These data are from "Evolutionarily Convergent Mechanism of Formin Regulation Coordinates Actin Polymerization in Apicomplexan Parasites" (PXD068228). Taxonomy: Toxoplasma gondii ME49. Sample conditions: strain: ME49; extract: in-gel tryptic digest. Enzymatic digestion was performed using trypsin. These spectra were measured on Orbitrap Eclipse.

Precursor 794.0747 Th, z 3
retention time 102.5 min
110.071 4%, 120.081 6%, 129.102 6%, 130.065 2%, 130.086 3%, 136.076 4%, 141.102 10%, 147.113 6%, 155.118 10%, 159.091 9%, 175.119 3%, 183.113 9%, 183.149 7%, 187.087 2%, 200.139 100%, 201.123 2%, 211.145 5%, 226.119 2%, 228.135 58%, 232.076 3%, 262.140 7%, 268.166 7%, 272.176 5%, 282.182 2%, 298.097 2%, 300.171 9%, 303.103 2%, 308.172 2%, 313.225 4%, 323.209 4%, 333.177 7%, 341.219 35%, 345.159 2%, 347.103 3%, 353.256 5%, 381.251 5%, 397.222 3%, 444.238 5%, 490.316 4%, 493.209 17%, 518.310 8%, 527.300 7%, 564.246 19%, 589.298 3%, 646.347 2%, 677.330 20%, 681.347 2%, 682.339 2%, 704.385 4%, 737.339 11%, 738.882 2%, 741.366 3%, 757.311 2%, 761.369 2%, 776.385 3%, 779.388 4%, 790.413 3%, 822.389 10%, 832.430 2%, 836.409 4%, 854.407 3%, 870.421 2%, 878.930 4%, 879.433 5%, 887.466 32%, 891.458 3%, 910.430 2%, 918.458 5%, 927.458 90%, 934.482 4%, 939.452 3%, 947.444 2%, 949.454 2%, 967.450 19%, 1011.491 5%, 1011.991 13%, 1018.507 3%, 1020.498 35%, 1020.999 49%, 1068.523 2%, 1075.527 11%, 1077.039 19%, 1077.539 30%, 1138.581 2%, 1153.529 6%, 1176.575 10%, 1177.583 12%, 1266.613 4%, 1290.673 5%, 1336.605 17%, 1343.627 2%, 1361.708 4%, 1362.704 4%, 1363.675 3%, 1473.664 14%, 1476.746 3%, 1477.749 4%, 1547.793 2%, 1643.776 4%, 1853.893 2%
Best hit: NILWPLGLHC(+57.02)TGMPILAC(+57.02)ADK, probability 0.99
Modifications: carbamidomethylation on C10 and carbamidomethylation on C18; Molecular formula: C106H170N28O28S3; Calculated mass: 2379.1902 Da; Error: +5.1 ppm; Intensity explained: 81%; Bonds covered: 18 of 20; Source protein: leucine--tRNA ligase (TGME49_292080, S8GI40); Location: 184-204; Protein's organism: Toxoplasma gondii; Precursor neutral mass: 2379.202 Da
Ions assigned:
- 147.113: y1
- 262.140: y2
- 333.177: y3
- 493.209: y4
- 564.246: y5
- 677.330: y6
- 790.413: y7
- 887.466: y8
- 444.238: y8(2+)
- 1018.507: y9
- 1075.527: y10
- 1176.575: y11
- 1336.605: y12
- 1473.664: y13
- 737.339: y13(2+)
- 1643.776: y15
- 822.389: y15(2+)
- 878.930: y16(2+)
- 1853.893: y17
- 927.458: y17(2+)
- 1020.498: y18(2+)
- 1077.039: y19(2+)
- 228.135: b2
- 341.219: b3
- 527.300: b4
- 1362.704: b12
- 129.102: y1-H2O
- 130.086: y1-NH3
- 870.421: y16-NH3(2+)
- 918.458: y17-H2O(2+)
- 1011.491: y18-H2O(2+)
- 1011.991: y18-NH3(2+)
- 1068.523: y19-NH3(2+)
- 323.209: b3-H2O
- 200.139: a2
- 313.225: a3
- 183.149: PL-CO internal
- 211.145: PL internal
- 232.076: AC(+57.02) internal
- 268.166: PLG internal
- 272.176: LW-CO internal
- 298.097: HC(+57.02) internal
- 300.171: LW internal
- 308.172: GLH internal
- 345.159: LAC(+57.02) internal
- 347.103: C(+57.02)AD internal
- 381.251: PLGL internal
- 397.222: LWP internal
- 518.310: PLGLH internal
- 110.071: H immonium
- 159.091: W immonium
- 879.433: y16(2+) iso1
- 1020.999: y18(2+) iso1
- 1077.539: y19(2+) iso1
- 1177.583: y11 iso1